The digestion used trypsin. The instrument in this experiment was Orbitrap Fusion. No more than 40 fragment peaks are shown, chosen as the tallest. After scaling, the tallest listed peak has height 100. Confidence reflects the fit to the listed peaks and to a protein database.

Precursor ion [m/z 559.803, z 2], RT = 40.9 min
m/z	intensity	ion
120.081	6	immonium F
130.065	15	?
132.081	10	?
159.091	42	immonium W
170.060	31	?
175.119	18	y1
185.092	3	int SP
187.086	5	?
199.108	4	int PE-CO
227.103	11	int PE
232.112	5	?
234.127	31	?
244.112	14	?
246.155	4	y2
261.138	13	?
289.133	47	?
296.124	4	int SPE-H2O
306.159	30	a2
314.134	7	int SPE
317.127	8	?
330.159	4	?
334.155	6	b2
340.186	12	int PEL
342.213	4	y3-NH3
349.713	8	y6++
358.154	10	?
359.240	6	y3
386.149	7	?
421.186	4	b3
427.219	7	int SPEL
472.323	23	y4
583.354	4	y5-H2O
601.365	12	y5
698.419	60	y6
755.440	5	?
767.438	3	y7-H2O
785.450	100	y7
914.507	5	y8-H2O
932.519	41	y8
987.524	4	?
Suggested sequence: WFSPELLAR
Conf.: 0.99
Other possibilities: none
Modified residues: none; Theoretical neutral mass: 1117.5920 Da; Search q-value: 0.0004; Neutral mass: 1117.591 Da; Order taken from the database: none